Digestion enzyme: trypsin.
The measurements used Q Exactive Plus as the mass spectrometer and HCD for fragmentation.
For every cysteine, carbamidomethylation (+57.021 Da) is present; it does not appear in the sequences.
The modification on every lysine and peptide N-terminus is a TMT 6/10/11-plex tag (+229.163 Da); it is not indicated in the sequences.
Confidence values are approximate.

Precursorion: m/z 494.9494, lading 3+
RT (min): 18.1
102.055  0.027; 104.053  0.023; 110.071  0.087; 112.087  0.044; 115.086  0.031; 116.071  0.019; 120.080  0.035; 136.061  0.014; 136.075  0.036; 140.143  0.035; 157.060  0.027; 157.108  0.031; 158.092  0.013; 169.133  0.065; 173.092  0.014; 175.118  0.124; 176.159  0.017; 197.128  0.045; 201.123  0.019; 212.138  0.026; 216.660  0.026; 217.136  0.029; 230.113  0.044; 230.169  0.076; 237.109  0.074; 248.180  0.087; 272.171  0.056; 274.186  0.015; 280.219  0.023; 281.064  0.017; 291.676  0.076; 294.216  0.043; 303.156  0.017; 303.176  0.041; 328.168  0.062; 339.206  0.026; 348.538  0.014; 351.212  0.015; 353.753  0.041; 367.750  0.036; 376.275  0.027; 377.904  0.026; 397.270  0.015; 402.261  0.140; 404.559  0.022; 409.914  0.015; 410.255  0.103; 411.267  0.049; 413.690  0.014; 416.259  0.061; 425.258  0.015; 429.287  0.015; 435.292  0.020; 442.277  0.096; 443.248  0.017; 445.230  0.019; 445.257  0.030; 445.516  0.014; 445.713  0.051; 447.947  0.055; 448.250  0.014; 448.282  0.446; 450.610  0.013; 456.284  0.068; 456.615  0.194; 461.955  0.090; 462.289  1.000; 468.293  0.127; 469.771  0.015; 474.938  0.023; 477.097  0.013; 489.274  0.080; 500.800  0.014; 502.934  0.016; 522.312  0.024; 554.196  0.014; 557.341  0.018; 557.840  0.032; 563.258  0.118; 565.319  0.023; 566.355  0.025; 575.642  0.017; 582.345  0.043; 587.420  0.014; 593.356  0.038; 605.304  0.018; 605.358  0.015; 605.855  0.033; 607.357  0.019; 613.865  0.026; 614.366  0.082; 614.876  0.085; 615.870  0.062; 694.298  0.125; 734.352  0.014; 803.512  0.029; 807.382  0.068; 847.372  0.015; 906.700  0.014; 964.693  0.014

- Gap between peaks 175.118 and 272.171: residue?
  A gap of 97.053 fits proline (P), residue mass 97.053.

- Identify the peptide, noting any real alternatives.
  1. KFS[Phospho]PGRPR, probable

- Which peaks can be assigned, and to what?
  * 112.087 = immonium R-NH3
* 120.080 = immonium F
* 157.108 = y1-H2O
* 158.092 = y1-NH3
* 175.118 = y1
* 230.169 = whole tag
* 272.171 = y2
* 291.676 = y5++
* 294.216 = b1++
* 367.750 = b2++
* 402.261 = b3-H3PO4++
* 462.289 = precursor-H3PO4+++
* 489.274 = precursor-NH3+++
* 565.319 = y5-NH3
* 582.345 = y5
* 587.420 = b1
* 803.512 = b3-H3PO4